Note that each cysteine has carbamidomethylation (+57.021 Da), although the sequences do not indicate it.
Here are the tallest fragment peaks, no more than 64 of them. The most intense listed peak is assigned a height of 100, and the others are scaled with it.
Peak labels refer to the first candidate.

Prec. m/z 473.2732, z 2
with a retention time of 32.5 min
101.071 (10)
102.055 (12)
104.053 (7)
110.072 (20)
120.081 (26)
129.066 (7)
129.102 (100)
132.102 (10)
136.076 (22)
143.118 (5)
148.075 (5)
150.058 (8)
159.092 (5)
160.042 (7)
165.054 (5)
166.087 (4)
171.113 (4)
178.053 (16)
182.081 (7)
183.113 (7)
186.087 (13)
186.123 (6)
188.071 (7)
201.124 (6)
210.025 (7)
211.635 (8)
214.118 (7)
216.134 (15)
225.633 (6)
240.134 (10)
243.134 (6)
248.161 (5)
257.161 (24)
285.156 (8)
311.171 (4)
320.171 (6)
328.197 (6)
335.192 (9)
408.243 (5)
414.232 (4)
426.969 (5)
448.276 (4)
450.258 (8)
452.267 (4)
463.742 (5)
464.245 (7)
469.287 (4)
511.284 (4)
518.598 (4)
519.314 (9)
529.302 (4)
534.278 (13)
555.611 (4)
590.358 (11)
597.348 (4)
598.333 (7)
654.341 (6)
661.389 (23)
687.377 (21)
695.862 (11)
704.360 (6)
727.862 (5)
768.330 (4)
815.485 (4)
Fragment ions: 257.161 is a4+; 661.389 is y7+; 186.087 is b3+; 102.055 is y1-H2O+; 101.071 is a2+; 335.192 is y3+; 519.314 is y5+; 285.156 is b4+; 129.066 is b2+; 248.161 is y2+; 448.276 is y4+
Ranking:
#1 AGGVAAAISKT - confident, 99%
Formula: C40H72N12O14 | Error: +2.9 ppm | Matched intensity: 20% | Backbone bonds with an ion: 7 of 10 | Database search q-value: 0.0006 | Protein: ADP/ATP translocase 2 (SLC25A5, P05141) | Species: Homo sapiens | Neutral mass: 944.532 Da | Termini: one end was not made by the enzyme | Order not shown by the fragments: A1-G2, K10-T11

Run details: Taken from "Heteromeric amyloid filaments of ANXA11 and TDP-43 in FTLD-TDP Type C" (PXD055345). The analysed material came from Homo sapiens. Conditions of this sample: material: prefrontal cortex, sarkosyl-insoluble filament extract; clinical group: FTLD-TDP type C; extract: sarkosyl-insoluble, chymotrypsin digest; fraction: 2. The enzyme used for digestion was chymotrypsin. Acquisition details: instrument Q Exactive Plus, fragmentation HCD.